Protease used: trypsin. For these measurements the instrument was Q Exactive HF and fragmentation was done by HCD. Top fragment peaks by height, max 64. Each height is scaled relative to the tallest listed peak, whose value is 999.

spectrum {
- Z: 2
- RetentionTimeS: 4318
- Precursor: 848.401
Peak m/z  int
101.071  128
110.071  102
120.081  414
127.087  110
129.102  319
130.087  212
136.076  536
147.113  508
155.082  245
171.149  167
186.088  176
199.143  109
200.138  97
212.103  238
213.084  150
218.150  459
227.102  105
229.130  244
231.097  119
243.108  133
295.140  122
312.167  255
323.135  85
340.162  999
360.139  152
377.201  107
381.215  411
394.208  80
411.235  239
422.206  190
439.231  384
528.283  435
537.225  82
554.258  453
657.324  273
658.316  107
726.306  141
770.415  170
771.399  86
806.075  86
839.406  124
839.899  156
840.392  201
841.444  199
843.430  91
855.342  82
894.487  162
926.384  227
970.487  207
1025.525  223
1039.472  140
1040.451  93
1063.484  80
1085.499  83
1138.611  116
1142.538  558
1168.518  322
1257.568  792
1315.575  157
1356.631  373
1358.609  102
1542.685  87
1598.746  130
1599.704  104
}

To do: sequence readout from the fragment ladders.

The precursor sits at m/z 848.401 with charge 2+, so the neutral mass is 1694.787 Da.

y ions read from the C-terminal end; the starting point is water plus a proton (19.018):
y1 147.113: +128.095 = K
y2 218.150: +71.037 = A
y3 381.215: +163.065 = Y
y4 528.283: +147.068 = F
y5 657.324: +129.041 = E
y6 770.415: +113.091 = L/I
y7 841.444: +71.029 = A
y8 970.487: +129.043 = E
y10 1142.538: +172.051 = a gap that fits D + G (order open)
y11 1257.568: +115.030 = D
y12 1356.631: +99.063 = V
y? 1598.746: +242.115 = a gap that fits E + L/I, or N + Q (order open)
Difference between MH+ and the last y ion: 97.05 = P

The b-ion series, read from the N-terminus, with a start of 1.007 (one proton):
b2 155.082: +154.075 = a gap that fits G + P (order open)
b3 212.103: +57.021 = G
b4 340.162: +128.059 = Q
b5 439.231: +99.069 = V
b6 554.258: +115.027 = D
b8 726.306: +172.048 = a gap that fits D + G (order open)
b9 855.342: +129.036 = E
b10 926.384: +71.042 = A
b11 1039.472: +113.088 = L/I
b12 1168.518: +129.046 = E
b13 1315.575: +147.057 = F
Beyond the last b ion, up to the whole peptide (MH+, less water): 362.21 = a stretch that the mass alone does not identify

The complement of y 1598.746 lies 57.03 from b 155.082: G

From these steps alone: PGGQVD<gap 172.048>EALEFYAK. L is written for L/I.

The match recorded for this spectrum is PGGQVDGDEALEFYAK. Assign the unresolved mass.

172.048: GD, 172.048 by calculation
Calculated mass 1694.779 Da; observed 1694.787 Da.

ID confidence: very strong
Fragment matches:
| m/z | ion |
|---|---|
| 101.071 | immonium Q |
| 120.081 | immonium F |
| 127.087 | a2 |
| 129.102 | y1-18 |
| 130.087 | y1-17 |
| 136.076 | immonium Y |
| 147.113 | y1 |
| 155.082 | b2 |
| 186.088 | internal GQ |
| 200.138 | y2-18 |
| 212.103 | b3 |
| 218.150 | y2 |
| 243.108 | internal GGQ |
| 312.167 | a4 |
| 323.135 | b4-17 |
| 340.162 | b4 |
| 381.215 | y3 |
| 411.235 | a5 |
| 422.206 | b5-17 |
| 439.231 | b5 |
| 528.283 | y4 |
| 537.225 | b6-17 |
| 554.258 | b6 |
| 657.324 | y5 |
| 726.306 | b8 |
| 770.415 | y6 |
| 841.444 | y7 |
| 855.342 | b9 |
| 926.384 | b10 |
| 970.487 | y8 |
| 1039.472 | b11 |
| 1142.538 | y10 |
| 1168.518 | b12 |
| 1257.568 | y11 |
| 1315.575 | b13 |
| 1356.631 | y12 |
| 1598.746 | y15 |